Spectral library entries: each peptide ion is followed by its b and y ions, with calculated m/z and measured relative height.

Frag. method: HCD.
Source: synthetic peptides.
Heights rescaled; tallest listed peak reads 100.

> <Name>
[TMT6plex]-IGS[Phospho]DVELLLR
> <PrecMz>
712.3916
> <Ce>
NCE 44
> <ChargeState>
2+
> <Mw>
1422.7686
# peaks
#1 175.119, 100.00 <y_1>
#2 288.203, 15.00 <y_2>
#3 343.254, 41.99 <b_1>
#4 400.276, 17.00 <b_2>
#5 401.287, 13.00 <y_3>
#6 514.371, 41.99 <y_4>
#7 643.414, 7.00 <y_5>
#8 682.301, 7.00 <b_4>
#9 742.482, 64.01 <y_6>
#10 781.369, 9.00 <b_5>
#11 857.509, 6.00 <y_7>
#12 910.412, 11.00 <b_6>
#13 1023.496, 4.00 <b_7>
//

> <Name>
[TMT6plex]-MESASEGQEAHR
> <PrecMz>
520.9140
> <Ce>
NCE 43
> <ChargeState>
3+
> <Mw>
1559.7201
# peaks
#1 175.119, 93.02 <y_1>
#2 312.178, 22.00 <y_2>
#3 361.211, 50.00 <b_1>
#4 383.215, 62.99 <y_3>
#5 490.253, 87.01 <b_2>
#6 512.258, 52.00 <y_4>
#7 577.285, 100.00 <b_3>
#8 648.322, 75.98 <b_4>
#9 697.338, 75.98 <y_6>
#10 735.354, 37.99 <b_5>
//

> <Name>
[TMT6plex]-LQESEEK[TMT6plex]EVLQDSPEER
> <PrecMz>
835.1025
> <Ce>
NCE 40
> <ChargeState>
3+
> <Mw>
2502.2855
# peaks
#1 175.119, 46.00 <y_1>
#2 304.162, 43.99 <y_2>
#3 343.254, 25.00 <b_1>
#4 433.204, 2.00 <y_3>
#5 471.313, 16.00 <b_2>
#6 530.257, 15.00 <y_4>
#7 600.355, 14.00 <b_3>
#8 617.289, 100.00 <y_5>
#9 651.869, 10.00 <b_7++>
#10 687.387, 7.00 <b_4>
#11 716.390, 33.01 <b_8++>
#12 732.316, 7.00 <y_6>
#13 765.924, 17.00 <b_9++>
#14 779.917, 5.00 <y_11++>
#15 816.430, 10.00 <b_5>
#16 822.466, 10.00 <b_10++>
#17 844.439, 4.00 <y_12++>
#18 860.374, 8.00 <y_7>
#19 886.496, 6.00 <b_11++>
#20 908.960, 1.00 <y_13++>
#21 944.009, 22.00 <b_12++>
#22 945.473, 10.00 <b_6>
#23 952.476, 4.00 <y_14++>
#24 973.458, 11.00 <y_8>
#25 987.525, 4.00 <b_13++>
#26 1016.997, 2.00 <y_15++>
#27 1072.527, 13.00 <y_9>
#28 1081.026, 3.00 <y_16++>
#29 1100.573, 1.00 <b_15++>
#30 1165.094, 5.00 <b_16++>
#31 1201.570, 6.00 <y_10>
#32 1431.773, 1.00 <b_8>
//

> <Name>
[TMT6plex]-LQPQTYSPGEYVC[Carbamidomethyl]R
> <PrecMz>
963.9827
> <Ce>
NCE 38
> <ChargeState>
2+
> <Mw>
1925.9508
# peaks
#1 175.119, 26.00 <y_1>
#2 335.150, 8.00 <y_2>
#3 343.254, 100.00 <b_1>
#4 434.218, 6.00 <y_3>
#5 471.313, 98.00 <b_2>
#6 568.366, 3.00 <b_3>
#7 597.281, 23.00 <y_4>
#8 696.424, 14.00 <b_4>
#9 783.345, 3.00 <y_6>
#10 797.472, 12.00 <b_5>
#11 880.398, 26.00 <y_7>
#12 960.535, 10.00 <b_6>
#13 967.430, 15.00 <y_8>
#14 1047.567, 13.00 <b_7>
#15 1130.494, 10.00 <y_9>
#16 1231.541, 8.00 <y_10>
#17 1359.600, 2.00 <y_11>
#18 1456.653, 32.01 <y_12>
#19 1584.711, 4.00 <y_13>
//

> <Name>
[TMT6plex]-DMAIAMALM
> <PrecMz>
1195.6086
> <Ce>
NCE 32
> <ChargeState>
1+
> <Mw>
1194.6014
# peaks
#1 345.197, 13.00 <b_1>
#2 476.238, 21.00 <b_2>
#3 547.275, 77.00 <b_3>
#4 660.359, 74.02 <b_4>
#5 731.396, 100.00 <b_5>
#6 862.436, 70.02 <b_6>
#7 933.474, 70.02 <b_7>
#8 1046.558, 21.00 <b_8>
//

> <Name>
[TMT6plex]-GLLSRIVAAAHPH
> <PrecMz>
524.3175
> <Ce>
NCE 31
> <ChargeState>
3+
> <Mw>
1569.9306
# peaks
#1 156.077, 23.00 <y_1>
#2 253.130, 64.99 <y_2>
#3 378.750, 4.00 <b_5++>
#4 513.360, 1.00 <b_3>
#5 520.345, 2.00 <b_8++>
#6 555.863, 10.00 <b_9++>
#7 591.382, 62.01 <b_10++>
#8 600.392, 1.00 <b_4>
#9 603.300, 2.00 <y_6>
#10 659.911, 100.00 <b_11++>
#11 702.368, 1.00 <y_7>
#12 708.438, 3.00 <b_12++>
#13 815.452, 1.00 <y_8>
#14 1181.757, 15.00 <b_10>
//

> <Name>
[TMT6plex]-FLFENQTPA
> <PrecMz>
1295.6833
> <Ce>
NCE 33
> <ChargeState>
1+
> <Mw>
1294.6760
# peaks
#1 187.108, 9.00 <y_2>
#2 288.155, 3.00 <y_3>
#3 377.239, 79.00 <b_1>
#4 490.323, 96.00 <b_2>
#5 637.391, 71.00 <b_3>
#6 766.434, 87.01 <b_4>
#7 880.477, 68.99 <b_5>
#8 1008.535, 100.00 <b_6>
#9 1109.583, 73.00 <b_7>
#10 1206.636, 1.00 <b_8>
//

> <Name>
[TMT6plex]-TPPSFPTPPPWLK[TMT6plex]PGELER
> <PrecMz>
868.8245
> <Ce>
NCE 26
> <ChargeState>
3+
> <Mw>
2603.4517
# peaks
#1 175.119, 9.00 <y_1>
#2 331.218, 48.00 <b_1>
#3 417.246, 4.00 <y_3>
#4 529.314, 2.00 <y_7++>
#5 585.856, 2.00 <y_8++>
#6 612.355, 5.00 <b_4>
#7 700.362, 15.00 <y_6>
#8 727.422, 6.00 <y_10++>
#9 759.424, 74.02 <b_5>
#10 775.948, 12.00 <y_11++>
#11 824.475, 100.00 <y_12++>
#12 856.477, 1.00 <b_6>
#13 874.998, 1.00 <y_13++>
#14 923.525, 10.00 <y_14++>
#15 953.056, 12.00 <b_13++>
#16 957.524, 37.99 <b_7>
#17 997.059, 2.00 <y_15++>
#18 1057.620, 3.00 <y_7>
#19 1137.628, 37.01 <y_18++>
#20 1170.704, 2.00 <y_8>
#21 1215.677, 5.00 <b_18++>
#22 1356.784, 1.00 <y_9>
#23 1453.836, 5.00 <y_10>
#24 1550.889, 7.00 <y_11>
#25 1647.942, 4.00 <y_12>
//

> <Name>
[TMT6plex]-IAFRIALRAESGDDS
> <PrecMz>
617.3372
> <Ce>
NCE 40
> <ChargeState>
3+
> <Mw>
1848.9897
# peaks
#1 106.050, 48.89 <y_1>
#2 221.077, 40.02 <y_2>
#3 343.254, 62.24 <b_1>
#4 359.234, 68.91 <b_4++>
#5 414.291, 100.00 <b_2>
#6 451.295, 17.78 <b_6++>
#7 507.837, 28.89 <b_7++>
#8 561.360, 55.56 <b_3>
#9 685.927, 13.33 <b_10++>
#10 1133.543, 17.78 <y_11>
//

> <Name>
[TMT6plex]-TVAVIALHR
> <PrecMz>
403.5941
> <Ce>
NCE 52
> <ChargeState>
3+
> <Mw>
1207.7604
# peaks
#1 156.593, 2.00 <y_2++>
#2 175.119, 50.00 <y_1>
#3 312.178, 13.00 <y_2>
#4 331.218, 100.00 <b_1>
#5 425.262, 6.00 <y_3>
#6 430.286, 85.99 <b_2>
#7 496.299, 11.00 <y_4>
#8 501.323, 52.98 <b_3>
#9 600.392, 5.00 <b_4>
#10 609.383, 2.00 <y_5>
//

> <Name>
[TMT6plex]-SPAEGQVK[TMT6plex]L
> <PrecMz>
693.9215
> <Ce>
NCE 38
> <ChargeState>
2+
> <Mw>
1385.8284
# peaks
#1 317.202, 100.00 <b_1>
#2 414.255, 2.00 <b_2>
#3 485.292, 9.00 <b_3>
#4 489.360, 40.99 <y_2>
#5 535.824, 13.00 <y_8++>
#6 588.428, 20.00 <y_3>
#7 614.335, 23.00 <b_4>
#8 628.374, 36.01 <b_8++>
#9 671.356, 7.00 <b_5>
#10 716.487, 5.00 <y_4>
#11 773.508, 28.00 <y_5>
#12 799.415, 20.00 <b_6>
#13 898.483, 12.00 <b_7>
#14 902.551, 12.00 <y_6>
#15 973.588, 7.00 <y_7>
#16 1070.641, 54.00 <y_8>
//

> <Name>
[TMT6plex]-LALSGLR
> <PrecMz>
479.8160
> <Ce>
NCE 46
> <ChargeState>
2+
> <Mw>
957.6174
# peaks
#1 175.119, 100.00 <y_1>
#2 288.203, 6.00 <y_2>
#3 343.254, 56.01 <b_1>
#4 345.224, 8.00 <y_3>
#5 414.291, 95.02 <b_2>
#6 432.257, 10.00 <y_4>
#7 527.375, 42.99 <b_3>
#8 545.341, 8.00 <y_5>
#9 614.407, 36.01 <b_4>
#10 616.378, 23.00 <y_6>
#11 671.429, 30.00 <b_5>
//